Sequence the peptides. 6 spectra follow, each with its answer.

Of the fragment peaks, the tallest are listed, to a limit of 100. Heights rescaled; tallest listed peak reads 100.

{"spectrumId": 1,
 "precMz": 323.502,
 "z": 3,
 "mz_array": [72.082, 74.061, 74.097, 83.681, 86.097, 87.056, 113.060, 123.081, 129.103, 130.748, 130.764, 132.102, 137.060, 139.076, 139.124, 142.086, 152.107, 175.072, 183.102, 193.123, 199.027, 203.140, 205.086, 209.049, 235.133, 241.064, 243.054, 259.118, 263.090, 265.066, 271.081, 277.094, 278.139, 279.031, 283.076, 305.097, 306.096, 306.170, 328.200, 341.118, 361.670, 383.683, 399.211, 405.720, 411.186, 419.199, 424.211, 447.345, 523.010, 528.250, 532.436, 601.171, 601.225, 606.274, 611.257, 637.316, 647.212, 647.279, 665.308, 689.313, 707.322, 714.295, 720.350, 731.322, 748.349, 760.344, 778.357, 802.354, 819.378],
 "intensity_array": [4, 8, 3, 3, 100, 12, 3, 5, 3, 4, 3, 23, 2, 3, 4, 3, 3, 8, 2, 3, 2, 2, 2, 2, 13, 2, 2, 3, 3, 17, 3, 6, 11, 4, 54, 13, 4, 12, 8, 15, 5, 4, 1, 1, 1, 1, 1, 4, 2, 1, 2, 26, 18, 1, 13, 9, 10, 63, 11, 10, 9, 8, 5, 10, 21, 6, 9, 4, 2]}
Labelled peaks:
  132.102 y1
  203.140 y2
  399.211 b3
  528.250 b4
  665.308 b5
  383.683 b6^2+
  419.199 b7^2+
  748.349 b6-H2O
  819.378 b7-H2O
  87.056 a1
  637.316 a5
  74.061 imm T
  86.097 imm L/I
Possible identities:
1. NQREHTAL - confident

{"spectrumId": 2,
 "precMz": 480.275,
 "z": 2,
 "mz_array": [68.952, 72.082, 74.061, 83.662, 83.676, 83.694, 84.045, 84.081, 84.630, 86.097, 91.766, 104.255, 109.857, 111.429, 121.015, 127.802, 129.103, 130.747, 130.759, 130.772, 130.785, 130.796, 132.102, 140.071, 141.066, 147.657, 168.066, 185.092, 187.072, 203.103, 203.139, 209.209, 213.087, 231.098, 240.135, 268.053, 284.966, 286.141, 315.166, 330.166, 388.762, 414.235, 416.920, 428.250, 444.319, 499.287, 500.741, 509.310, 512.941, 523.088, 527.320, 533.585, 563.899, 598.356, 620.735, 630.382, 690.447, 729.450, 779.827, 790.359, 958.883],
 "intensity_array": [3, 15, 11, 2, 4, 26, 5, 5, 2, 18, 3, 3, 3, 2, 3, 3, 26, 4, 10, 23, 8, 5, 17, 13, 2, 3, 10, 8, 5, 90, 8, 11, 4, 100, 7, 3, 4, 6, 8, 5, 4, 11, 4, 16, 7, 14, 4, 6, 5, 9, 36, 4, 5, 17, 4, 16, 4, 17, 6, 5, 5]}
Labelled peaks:
  132.102 y1
  203.139 y2
  444.319 y4
  630.382 y6
  729.450 y7
  231.098 b2
  330.166 b3
  213.087 b2-H2O
  74.061 a1
  203.103 a2
  187.072 internal GE
  286.141 internal EVG
  315.166 internal GEK
  414.235 internal VGEK
  428.250 internal GEKI
  72.082 imm V
  84.045 imm E-H2O
  84.081 imm K-NH3
  86.097 imm L/I
Possible identities:
1. TEVGEKIAL - confident

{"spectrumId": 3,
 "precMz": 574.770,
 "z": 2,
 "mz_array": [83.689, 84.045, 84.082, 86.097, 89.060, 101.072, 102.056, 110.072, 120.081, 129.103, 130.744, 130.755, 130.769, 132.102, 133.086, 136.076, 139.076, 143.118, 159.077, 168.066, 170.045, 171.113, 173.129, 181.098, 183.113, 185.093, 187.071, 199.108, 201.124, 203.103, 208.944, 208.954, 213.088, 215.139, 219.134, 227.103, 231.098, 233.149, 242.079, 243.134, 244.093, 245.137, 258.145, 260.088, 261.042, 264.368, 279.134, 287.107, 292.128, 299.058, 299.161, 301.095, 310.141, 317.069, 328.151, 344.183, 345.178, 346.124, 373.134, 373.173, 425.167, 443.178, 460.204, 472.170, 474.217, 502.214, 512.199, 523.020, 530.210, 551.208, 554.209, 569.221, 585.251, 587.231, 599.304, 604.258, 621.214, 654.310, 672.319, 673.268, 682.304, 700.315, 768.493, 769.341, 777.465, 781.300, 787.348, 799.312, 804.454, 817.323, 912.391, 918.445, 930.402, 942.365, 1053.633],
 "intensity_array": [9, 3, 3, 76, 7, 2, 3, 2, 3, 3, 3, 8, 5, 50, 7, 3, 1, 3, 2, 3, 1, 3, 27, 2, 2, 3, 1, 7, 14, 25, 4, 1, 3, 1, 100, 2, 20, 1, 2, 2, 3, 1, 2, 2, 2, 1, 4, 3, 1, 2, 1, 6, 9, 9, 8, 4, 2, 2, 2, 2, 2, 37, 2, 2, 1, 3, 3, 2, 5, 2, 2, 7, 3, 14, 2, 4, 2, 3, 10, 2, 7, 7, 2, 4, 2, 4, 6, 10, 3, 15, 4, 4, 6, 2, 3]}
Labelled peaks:
  132.102 y1
  219.134 y2
  918.445 y9
  231.098 b2
  328.151 b3
  673.268 b6
  817.323 b8
  930.402 b9
  201.124 y2-H2O
  213.088 b2-H2O
  310.141 b3-H2O
  799.312 b8-H2O
  912.391 b9-H2O
  203.103 a2
  143.118 internal GI-CO
  171.113 internal GI
  181.098 internal PT-H2O
  199.108 internal PT
  227.103 internal EP
  242.079 internal DSG-H2O
  258.145 internal SGI
  260.088 internal DSG
  345.178 internal SGIS
  346.124 internal TED
  373.173 internal DSGI
  443.178 internal PTED
  530.210 internal PTEDS
  587.231 internal PTEDSG
  84.045 imm E-H2O
  86.097 imm L/I
  102.056 imm E
Possible identities:
1. TEPTEDSGISL - confident

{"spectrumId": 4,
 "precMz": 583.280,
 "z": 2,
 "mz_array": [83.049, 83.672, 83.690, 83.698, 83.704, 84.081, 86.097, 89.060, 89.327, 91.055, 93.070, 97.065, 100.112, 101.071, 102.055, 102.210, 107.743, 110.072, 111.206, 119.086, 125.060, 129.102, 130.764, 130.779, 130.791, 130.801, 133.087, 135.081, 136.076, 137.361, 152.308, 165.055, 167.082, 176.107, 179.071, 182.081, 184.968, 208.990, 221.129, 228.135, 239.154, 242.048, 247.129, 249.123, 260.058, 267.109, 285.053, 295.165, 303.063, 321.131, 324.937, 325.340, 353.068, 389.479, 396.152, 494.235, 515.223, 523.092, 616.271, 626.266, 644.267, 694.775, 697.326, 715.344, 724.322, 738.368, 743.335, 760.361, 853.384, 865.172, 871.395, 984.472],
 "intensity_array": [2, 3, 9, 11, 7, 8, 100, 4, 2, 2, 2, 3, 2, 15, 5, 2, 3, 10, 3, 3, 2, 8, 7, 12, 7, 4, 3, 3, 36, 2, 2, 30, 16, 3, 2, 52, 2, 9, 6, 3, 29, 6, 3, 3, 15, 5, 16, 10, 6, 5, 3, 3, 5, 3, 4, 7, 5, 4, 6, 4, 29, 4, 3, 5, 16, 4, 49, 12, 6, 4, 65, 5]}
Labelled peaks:
  182.081 y1
  295.165 y2
  249.123 b2
  515.223 b4
  644.267 b5
  743.335 b6
  871.395 b7
  984.472 b8
  853.384 b7-H2O
  221.129 a2
  616.271 a5
  715.344 a6
  228.135 internal VQ
  267.109 internal EH
  396.152 internal EHE
  494.235 internal HEVQ
  86.097 imm L/I
  101.071 imm Q
  102.055 imm E
  110.072 imm H
  136.076 imm Y
Possible identities:
1. FTEHEVQIY - confident

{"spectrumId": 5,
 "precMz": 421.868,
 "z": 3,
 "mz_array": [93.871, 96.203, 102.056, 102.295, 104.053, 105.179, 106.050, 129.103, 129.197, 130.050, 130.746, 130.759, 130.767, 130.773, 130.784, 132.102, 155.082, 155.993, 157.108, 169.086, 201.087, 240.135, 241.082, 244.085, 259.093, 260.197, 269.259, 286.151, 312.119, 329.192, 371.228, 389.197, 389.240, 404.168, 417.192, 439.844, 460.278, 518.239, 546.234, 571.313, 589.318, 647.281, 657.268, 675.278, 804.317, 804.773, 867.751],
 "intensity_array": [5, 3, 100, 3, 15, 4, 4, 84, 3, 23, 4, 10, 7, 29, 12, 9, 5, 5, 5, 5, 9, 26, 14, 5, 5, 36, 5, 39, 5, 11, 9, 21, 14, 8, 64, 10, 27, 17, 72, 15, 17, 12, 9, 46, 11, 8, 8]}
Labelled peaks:
  132.102 y1
  260.197 y2
  389.240 y3
  460.278 y4
  589.318 y5
  286.151 b2
  417.192 b3
  546.234 b4
  675.278 b5
  804.317 b6
  371.228 y3-H2O
  571.313 y5-H2O
  657.268 b5-H2O
  389.197 a3
  518.239 a4
  647.281 a5
  201.087 internal EA
  241.082 internal EE-H2O
  259.093 internal EE
  102.056 imm E
  104.053 imm M
Possible identities:
1. REMEEEAEKL - confident

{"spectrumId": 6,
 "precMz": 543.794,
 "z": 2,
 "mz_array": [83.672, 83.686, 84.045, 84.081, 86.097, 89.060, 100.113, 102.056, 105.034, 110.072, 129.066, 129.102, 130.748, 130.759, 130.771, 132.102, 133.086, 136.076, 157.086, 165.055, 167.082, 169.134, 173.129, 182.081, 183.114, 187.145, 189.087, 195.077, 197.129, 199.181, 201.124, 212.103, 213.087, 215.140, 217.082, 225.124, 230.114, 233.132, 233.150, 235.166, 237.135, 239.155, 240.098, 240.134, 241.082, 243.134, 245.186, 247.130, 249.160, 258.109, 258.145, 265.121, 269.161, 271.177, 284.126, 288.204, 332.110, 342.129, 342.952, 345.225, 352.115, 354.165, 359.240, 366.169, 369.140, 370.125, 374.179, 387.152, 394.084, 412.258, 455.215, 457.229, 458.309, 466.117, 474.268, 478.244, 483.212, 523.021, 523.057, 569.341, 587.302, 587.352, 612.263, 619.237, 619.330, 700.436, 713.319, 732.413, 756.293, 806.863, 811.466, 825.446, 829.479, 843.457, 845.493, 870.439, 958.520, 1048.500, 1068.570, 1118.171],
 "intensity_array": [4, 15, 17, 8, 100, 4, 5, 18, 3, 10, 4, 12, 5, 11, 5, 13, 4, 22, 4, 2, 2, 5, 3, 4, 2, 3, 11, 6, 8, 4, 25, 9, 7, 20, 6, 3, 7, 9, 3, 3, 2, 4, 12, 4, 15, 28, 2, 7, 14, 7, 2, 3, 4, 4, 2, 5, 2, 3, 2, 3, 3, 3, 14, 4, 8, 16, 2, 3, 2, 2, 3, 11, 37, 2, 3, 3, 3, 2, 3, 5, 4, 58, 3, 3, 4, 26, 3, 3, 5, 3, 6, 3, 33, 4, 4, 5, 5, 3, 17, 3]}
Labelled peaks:
  132.102 y1
  288.204 y2
  359.240 y3
  458.309 y4
  587.352 y5
  700.436 y6
  829.479 y7
  958.520 y8
  258.109 b2
  387.152 b3
  478.244 b8^2+
  271.177 y2-NH3
  569.341 y5-H2O
  811.466 y7-H2O
  240.098 b2-H2O
  241.082 b2-NH3
  369.140 b3-H2O
  370.125 b3-NH3
  483.212 b4-NH3
  230.114 a2
  215.140 internal EL-CO
  225.124 internal EL-H2O
  243.134 internal EL
  84.045 imm E-H2O
  86.097 imm L/I
  102.056 imm E
Possible identities:
1. QEELEVARL - confident

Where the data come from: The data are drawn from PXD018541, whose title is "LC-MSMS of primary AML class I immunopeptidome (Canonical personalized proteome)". Sample from Homo sapiens. Note that the peptides were measured with no protease digestion. Data were collected on Q Exactive HF.